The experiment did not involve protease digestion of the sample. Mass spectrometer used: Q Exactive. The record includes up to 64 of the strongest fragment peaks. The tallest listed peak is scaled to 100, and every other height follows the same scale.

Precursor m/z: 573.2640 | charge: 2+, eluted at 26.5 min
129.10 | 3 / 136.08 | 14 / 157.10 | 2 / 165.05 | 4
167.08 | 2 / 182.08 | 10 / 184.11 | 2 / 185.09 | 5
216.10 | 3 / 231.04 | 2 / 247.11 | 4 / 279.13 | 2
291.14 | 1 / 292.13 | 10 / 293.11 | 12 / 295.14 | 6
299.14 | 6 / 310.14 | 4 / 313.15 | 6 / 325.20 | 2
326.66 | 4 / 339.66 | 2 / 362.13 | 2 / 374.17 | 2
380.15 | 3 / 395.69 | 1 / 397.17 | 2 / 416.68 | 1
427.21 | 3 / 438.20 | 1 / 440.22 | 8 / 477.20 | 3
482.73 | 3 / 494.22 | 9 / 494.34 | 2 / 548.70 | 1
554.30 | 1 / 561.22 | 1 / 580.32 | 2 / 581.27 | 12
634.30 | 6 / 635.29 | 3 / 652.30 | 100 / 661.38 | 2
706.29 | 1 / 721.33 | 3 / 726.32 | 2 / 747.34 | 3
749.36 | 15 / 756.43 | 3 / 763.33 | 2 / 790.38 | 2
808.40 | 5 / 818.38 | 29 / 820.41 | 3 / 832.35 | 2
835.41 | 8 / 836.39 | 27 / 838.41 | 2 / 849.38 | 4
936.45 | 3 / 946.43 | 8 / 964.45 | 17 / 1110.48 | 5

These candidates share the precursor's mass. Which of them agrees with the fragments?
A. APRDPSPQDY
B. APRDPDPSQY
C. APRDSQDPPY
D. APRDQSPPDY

Candidate B: APRDPDPSQY.

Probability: 90%
Fragment assignments: {"Imm-Y": 136.08, "internal PS-CO": 157.10, "internal PS-H2O": 167.08, "y1+": 182.08, "internal PS": 185.09, "internal SQ": 216.10, "y2-H2O+": 292.13, "y2-NH3+": 293.11, "internal PSQ-H2O": 295.14, "y2+": 310.14, "internal PSQ": 313.15, "b3+": 325.20, "b6++": 326.66, "y3-NH3+": 380.15, "y3+": 397.17, "b4+": 440.22, "y4-NH3+": 477.20, "b9++": 482.73, "y4+": 494.22, "internal PRDPD": 581.27, "b6-H2O+": 634.30, "b6+": 652.30, "b7+": 749.36, "a8+": 808.40, "b8-H2O+": 818.38, "b8+": 836.39, "a9+": 936.45, "b9-H2O+": 946.43, "b9+": 964.45}